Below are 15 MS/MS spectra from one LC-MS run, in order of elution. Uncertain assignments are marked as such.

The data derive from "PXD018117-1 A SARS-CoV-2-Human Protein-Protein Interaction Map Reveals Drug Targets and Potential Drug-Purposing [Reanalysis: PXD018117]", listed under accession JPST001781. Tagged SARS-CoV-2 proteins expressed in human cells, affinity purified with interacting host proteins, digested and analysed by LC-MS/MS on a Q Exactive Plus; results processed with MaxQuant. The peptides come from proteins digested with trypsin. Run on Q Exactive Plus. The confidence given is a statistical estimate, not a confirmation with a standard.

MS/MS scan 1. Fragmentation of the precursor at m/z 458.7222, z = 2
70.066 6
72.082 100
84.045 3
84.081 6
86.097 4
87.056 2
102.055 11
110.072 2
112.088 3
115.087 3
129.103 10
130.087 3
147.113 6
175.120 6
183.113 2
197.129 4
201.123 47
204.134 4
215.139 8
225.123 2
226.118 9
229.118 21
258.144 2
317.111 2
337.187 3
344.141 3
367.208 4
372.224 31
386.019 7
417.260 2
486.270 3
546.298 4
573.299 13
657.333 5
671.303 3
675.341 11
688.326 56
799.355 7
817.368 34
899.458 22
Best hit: VEDSNPQK, probability 99%
Chemical formula: C37H61N11O16 | Error: +0.1 ppm | Observed mass: 915.430 Da
Annotated peaks:
m/z 70.066: P immonium
m/z 72.082: V immonium
m/z 84.045: E-H2O immonium
m/z 84.081: K-NH3 immonium
m/z 87.056: N immonium
m/z 102.055: E immonium
m/z 129.103: y1-H2O
m/z 130.087: y1-NH3
m/z 147.113: y1
m/z 201.123: a2
m/z 226.118: int(PQ)
m/z 229.118: b2
m/z 258.144: y2-NH3
m/z 317.111: int(DSN)
m/z 344.141: b3
m/z 372.224: y3
m/z 486.270: y4
m/z 573.299: y5
m/z 671.303: y6-NH3
m/z 688.326: y6
m/z 799.355: y7-H2O
m/z 817.368: y7

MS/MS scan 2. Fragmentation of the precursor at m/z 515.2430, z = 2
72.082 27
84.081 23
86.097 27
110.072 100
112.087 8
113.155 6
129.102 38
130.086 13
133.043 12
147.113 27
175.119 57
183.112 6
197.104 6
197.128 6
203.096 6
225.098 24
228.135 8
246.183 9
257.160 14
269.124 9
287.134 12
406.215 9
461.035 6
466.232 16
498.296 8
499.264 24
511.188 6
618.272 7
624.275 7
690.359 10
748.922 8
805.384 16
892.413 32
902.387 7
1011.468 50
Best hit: HSDGNLC[Carbamidomethyl]VK, probability 99%
Chemical formula: C41H68N14O15S | Error: +0.5 ppm | Observed mass: 1028.471 Da
Annotated peaks:
m/z 72.082: V immonium
m/z 84.081: K-NH3 immonium
m/z 86.097: L/I immonium
m/z 110.072: H immonium
m/z 129.102: y1-H2O
m/z 130.086: y1-NH3
m/z 133.043: C(cam) immonium
m/z 147.113: y1
m/z 197.104: a2
m/z 225.098: b2
m/z 228.135: int(NL)
m/z 246.183: y2
m/z 406.215: y3
m/z 511.188: b5
m/z 624.275: b6
m/z 690.359: y6
m/z 805.384: y7
m/z 892.413: y8

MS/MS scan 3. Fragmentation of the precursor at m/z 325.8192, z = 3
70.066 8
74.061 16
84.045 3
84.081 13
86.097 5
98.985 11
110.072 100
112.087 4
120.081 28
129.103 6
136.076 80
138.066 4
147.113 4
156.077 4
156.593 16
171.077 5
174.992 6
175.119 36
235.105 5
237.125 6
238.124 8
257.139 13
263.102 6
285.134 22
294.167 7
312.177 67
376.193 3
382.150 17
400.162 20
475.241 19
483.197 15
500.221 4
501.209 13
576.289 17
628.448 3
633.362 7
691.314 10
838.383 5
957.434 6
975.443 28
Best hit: HFDTYHR, probability 99%
Chemical formula: C44H58N14O12 | Error: -0.1 ppm | Observed mass: 974.436 Da
Annotated peaks:
m/z 74.061: T immonium
m/z 110.072: H immonium
m/z 112.087: R-NH3 immonium
m/z 120.081: F immonium
m/z 136.076: Y immonium
m/z 156.593: y2^2
m/z 175.119: y1
m/z 235.105: int(FD-CO)
m/z 238.124: y3^2
m/z 257.139: a2
m/z 263.102: int(FD)
m/z 285.134: b2
m/z 294.167: y2-H2O
m/z 312.177: y2
m/z 382.150: b3-H2O
m/z 400.162: b3
m/z 475.241: y3
m/z 483.197: b4-H2O
m/z 501.209: b4
m/z 576.289: y4
m/z 691.314: y5
m/z 838.383: y6
m/z 975.443: parent

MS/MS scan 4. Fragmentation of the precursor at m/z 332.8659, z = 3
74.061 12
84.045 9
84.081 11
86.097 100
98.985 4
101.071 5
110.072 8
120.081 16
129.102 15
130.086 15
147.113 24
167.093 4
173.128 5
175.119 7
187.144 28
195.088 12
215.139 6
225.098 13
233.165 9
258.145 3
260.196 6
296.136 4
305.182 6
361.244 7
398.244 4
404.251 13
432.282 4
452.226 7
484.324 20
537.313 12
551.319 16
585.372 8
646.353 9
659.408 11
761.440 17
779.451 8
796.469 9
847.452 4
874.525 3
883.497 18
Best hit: LSHNIATLK, probability 99%
Chemical formula: C44H77N13O13 | Error: -0.5 ppm | Observed mass: 995.576 Da
Annotated peaks:
m/z 74.061: y1^2
m/z 84.081: K-NH3 immonium
m/z 86.097: L/I immonium
m/z 110.072: H immonium
m/z 129.102: y1-H2O
m/z 130.086: y1-NH3
m/z 147.113: y1
m/z 173.128: a2
m/z 187.144: int(TL-CO)
m/z 215.139: int(TL)
m/z 225.098: int(SH)
m/z 260.196: y2
m/z 361.244: y3
m/z 432.282: y4
m/z 452.226: b4
m/z 659.408: y6
m/z 796.469: y7
m/z 883.497: y8

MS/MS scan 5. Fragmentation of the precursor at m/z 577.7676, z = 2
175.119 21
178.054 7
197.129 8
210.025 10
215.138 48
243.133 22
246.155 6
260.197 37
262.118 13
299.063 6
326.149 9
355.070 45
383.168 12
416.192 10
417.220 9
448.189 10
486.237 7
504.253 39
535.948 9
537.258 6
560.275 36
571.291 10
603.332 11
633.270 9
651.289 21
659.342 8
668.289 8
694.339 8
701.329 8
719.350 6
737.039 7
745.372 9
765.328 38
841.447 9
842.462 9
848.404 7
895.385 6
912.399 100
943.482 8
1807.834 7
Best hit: EIFNM[Oxidation]SNQR, probability 99%
Chemical formula: C47H75N15O17S | Error: +1.8 ppm | Observed mass: 1153.521 Da
Annotated peaks:
m/z 175.119: y1
m/z 215.138: a2
m/z 243.133: b2
m/z 262.118: int(FN)
m/z 326.149: y5^2
m/z 383.168: y6^2
m/z 417.220: y3
m/z 448.189: y7-NH3^2
m/z 486.237: b4-H2O
m/z 633.270: b5-H2O
m/z 651.289: b5
m/z 701.329: y6-CH4SO
m/z 765.328: y6
m/z 848.404: y7-CH4SO
m/z 912.399: y7

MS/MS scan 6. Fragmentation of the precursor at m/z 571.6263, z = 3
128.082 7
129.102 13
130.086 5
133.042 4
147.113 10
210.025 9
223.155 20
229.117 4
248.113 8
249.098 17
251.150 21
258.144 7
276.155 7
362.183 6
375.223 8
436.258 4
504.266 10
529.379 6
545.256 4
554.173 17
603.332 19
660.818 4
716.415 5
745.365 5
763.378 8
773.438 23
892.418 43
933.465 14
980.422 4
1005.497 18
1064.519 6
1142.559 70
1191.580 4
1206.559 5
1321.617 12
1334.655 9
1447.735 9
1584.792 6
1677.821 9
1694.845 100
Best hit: QHLKDGTC[Carbamidomethyl]GLVEVEK, probability 50%; else QHIKDGTC[Carbamidomethyl]GLVEVEK, probability 50%
Observed mass: 1711.857 Da
Annotated peaks for the leading candidate:
m/z 129.102: y1-H2O
m/z 130.086: y1-NH3
m/z 133.042: C(cam) immonium
m/z 147.113: y1
m/z 248.113: b2-H2O
m/z 249.098: b2-NH3
m/z 258.144: y2-H2O
m/z 276.155: y2
m/z 362.183: b3-NH3
m/z 375.223: y3
m/z 504.266: y4
m/z 603.332: y5
m/z 660.818: b12-H2O^2
m/z 716.415: y6
m/z 763.378: b7-NH3
m/z 773.438: y7
m/z 933.465: y8
m/z 980.422: b9-NH3
m/z 1191.580: b11-H2O
m/z 1206.559: y11
m/z 1321.617: b12-NH3
m/z 1334.655: y12
m/z 1447.735: y13
m/z 1584.792: y14

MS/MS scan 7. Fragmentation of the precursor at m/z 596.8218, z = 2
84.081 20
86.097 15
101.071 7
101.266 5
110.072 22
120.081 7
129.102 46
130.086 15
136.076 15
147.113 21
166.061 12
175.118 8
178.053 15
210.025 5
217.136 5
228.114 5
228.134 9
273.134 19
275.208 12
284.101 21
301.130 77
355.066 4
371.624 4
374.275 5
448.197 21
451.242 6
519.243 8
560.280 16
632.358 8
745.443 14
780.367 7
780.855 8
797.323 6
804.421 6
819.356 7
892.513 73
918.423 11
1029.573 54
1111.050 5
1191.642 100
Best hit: YHFIEEVKK, probability 99%
Chemical formula: C57H85N13O15 | Error: +0.2 ppm | Observed mass: 1191.629 Da
Annotated peaks:
m/z 84.081: K-NH3 immonium
m/z 86.097: L/I immonium
m/z 110.072: H immonium
m/z 120.081: F immonium
m/z 129.102: y1-H2O
m/z 130.086: y1-NH3
m/z 136.076: Y immonium
m/z 147.113: y1
m/z 273.134: a2
m/z 275.208: y2
m/z 301.130: b2
m/z 374.275: y3
m/z 448.197: b3
m/z 519.243: int(FIEE)
m/z 632.358: y5
m/z 745.443: y6
m/z 819.356: b6
m/z 892.513: y7
m/z 918.423: b7
m/z 1029.573: y8

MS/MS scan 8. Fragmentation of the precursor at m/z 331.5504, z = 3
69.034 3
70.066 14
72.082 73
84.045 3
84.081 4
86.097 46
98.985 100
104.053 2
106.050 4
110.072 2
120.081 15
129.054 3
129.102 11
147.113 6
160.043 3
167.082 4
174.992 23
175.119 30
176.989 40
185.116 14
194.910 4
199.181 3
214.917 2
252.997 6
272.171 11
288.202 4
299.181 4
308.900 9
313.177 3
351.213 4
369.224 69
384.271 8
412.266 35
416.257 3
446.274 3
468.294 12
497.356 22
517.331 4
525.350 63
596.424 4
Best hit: RAALLVPPR, probability 99%
Chemical formula: C45H81N15O10 | Error: +0.3 ppm | Observed mass: 991.629 Da
Annotated peaks:
m/z 70.066: P immonium
m/z 72.082: V immonium
m/z 86.097: L/I immonium
m/z 175.119: y1
m/z 185.116: y3^2
m/z 272.171: y2
m/z 299.181: b3
m/z 351.213: y3-H2O
m/z 369.224: y3
m/z 384.271: a4
m/z 412.266: b4
m/z 468.294: y4
m/z 497.356: a5
m/z 525.350: b5

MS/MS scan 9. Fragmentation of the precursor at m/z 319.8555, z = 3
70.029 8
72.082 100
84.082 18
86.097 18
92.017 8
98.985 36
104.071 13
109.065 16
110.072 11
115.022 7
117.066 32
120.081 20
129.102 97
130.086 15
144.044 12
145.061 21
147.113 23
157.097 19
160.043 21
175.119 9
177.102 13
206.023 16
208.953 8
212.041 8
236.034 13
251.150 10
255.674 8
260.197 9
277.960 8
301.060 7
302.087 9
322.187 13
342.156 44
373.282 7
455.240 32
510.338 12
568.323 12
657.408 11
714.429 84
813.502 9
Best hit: SGVGFHILK, probability 99%
Chemical formula: C45H72N12O11 | Error: +0.3 ppm | Observed mass: 956.545 Da
Annotated peaks:
m/z 72.082: V immonium
m/z 84.082: K-NH3 immonium
m/z 86.097: L/I immonium
m/z 110.072: H immonium
m/z 117.066: a2
m/z 120.081: F immonium
m/z 129.102: y1-H2O
m/z 130.086: y1-NH3
m/z 145.061: b2
m/z 147.113: y1
m/z 157.097: int(GV)
m/z 251.150: int(HI)
m/z 255.674: y4^2
m/z 260.197: y2
m/z 342.156: int(GFH)
m/z 373.282: y3
m/z 455.240: int(GFHI)
m/z 510.338: y4
m/z 657.408: y5
m/z 714.429: y6
m/z 813.502: y7

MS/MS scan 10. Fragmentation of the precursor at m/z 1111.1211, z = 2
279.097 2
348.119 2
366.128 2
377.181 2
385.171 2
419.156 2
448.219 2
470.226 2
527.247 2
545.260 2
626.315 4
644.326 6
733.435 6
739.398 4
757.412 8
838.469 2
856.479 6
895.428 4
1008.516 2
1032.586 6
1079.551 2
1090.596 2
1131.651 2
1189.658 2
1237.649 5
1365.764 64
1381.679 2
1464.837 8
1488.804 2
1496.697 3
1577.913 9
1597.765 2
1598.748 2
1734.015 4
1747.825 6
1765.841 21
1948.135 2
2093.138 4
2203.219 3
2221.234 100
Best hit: SGETLGVLVPHVGEIPVAYRK, probability 90%
Chemical formula: C101H165N27O29 | Error: +0.4 ppm | Observed mass: 2220.228 Da
Annotated peaks:
m/z 470.226: b5-H2O
m/z 527.247: b6-H2O
m/z 545.260: b6
m/z 626.315: b7-H2O
m/z 644.326: b7
m/z 733.435: y6
m/z 739.398: b8-H2O
m/z 757.412: b8
m/z 838.469: b9-H2O
m/z 856.479: b9
m/z 1032.586: y9
m/z 1090.596: b11
m/z 1131.651: y10
m/z 1189.658: b12
m/z 1365.764: y12
m/z 1464.837: y13
m/z 1488.804: b15
m/z 1577.913: y14
m/z 1734.015: y16
m/z 1948.135: y18
m/z 2221.234: parent

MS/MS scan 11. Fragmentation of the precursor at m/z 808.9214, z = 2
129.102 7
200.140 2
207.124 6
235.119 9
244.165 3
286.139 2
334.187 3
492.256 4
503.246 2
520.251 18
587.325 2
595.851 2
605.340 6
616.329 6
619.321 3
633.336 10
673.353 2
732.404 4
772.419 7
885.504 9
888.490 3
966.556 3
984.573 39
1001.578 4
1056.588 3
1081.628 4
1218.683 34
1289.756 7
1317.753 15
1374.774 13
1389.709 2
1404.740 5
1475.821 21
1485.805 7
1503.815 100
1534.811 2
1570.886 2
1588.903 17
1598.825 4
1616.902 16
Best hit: QVWM[Oxidation]GGEELILTPK, probability 60%
Observed mass: 1615.828 Da
Annotated peaks:
m/z 129.102: y1-H2O
m/z 200.140: a2
m/z 244.165: y2
m/z 1056.588: y10
m/z 1389.709: y12

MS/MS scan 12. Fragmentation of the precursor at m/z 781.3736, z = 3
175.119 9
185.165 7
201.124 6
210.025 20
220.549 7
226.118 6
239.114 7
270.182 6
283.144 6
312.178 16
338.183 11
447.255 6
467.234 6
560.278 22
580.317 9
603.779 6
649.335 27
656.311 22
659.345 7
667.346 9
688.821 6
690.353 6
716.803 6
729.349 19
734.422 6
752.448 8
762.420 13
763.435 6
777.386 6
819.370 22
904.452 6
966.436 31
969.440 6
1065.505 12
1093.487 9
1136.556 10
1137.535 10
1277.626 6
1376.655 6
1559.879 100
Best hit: NKYELSDNELAVFYSAADHR, probability 90%
Chemical formula: C103H152N28O35 | Error: +0.6 ppm | Observed mass: 2341.099 Da
Annotated peaks:
m/z 175.119: y1
m/z 226.118: b2-NH3
m/z 312.178: y2
m/z 603.779: b10^2
m/z 656.311: y6
m/z 819.370: y7
m/z 904.452: y16^2
m/z 966.436: y8
m/z 1065.505: y9
m/z 1093.487: b9
m/z 1136.556: y10
m/z 1277.626: b11
m/z 1376.655: b12

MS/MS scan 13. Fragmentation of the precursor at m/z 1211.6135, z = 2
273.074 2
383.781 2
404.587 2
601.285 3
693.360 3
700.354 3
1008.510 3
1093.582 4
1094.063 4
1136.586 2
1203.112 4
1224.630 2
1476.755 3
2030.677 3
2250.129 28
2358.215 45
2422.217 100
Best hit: TAPHGHVM[Oxidation]VELVAELEGIQYGR, probability 90%
Chemical formula: C106H168N30O33S | Error: +0.6 ppm | Observed mass: 2421.212 Da
Annotated peaks:
m/z 601.285: b6
m/z 693.360: y6
m/z 700.354: b7
m/z 1008.510: y18^2
m/z 1203.112: parent-NH3^2
m/z 1476.755: y13
m/z 2250.129: y20
m/z 2422.217: parent

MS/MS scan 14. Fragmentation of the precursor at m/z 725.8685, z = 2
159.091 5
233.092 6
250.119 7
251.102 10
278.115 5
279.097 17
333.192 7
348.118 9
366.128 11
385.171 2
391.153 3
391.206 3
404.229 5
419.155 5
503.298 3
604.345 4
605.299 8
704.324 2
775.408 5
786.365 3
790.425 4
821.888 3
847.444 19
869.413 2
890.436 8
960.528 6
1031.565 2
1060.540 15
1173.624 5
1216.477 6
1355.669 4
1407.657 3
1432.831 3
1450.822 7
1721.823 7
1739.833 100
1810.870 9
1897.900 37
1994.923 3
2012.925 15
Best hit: NYLGIDGIPEFGR, probability 90%
Chemical formula: C66H99N17O20 | Error: -1.9 ppm | Observed mass: 1449.722 Da
Annotated peaks:
m/z 250.119: a2
m/z 278.115: b2
m/z 605.299: y5
m/z 775.408: y7
m/z 890.436: y8
m/z 1060.540: y10
m/z 1173.624: y11

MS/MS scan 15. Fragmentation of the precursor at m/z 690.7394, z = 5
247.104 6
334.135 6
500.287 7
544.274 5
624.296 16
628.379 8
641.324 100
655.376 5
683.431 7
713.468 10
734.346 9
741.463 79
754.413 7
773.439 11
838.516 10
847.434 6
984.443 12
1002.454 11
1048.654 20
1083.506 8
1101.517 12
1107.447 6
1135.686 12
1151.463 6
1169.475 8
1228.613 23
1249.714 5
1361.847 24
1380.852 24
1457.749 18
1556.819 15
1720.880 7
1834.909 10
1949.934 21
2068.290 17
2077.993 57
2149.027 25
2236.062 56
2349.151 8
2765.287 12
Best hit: ESWQDKVEVLSAGADDYVTKPFHIEEVMAR, probability 90%
Chemical formula: C153H233N39O50S | Error: -0.1 ppm | Observed mass: 3448.661 Da
Annotated peaks:
m/z 734.346: y6
m/z 847.434: y7
m/z 984.443: b8-H2O
m/z 1002.454: b8
m/z 1083.506: b9-H2O
m/z 1101.517: b9
m/z 1228.613: y10
m/z 1457.749: y12
m/z 1556.819: y13
m/z 1834.909: y15
m/z 1949.934: y16
m/z 2077.993: y18
m/z 2149.027: y19
m/z 2236.062: y20
m/z 2349.151: y21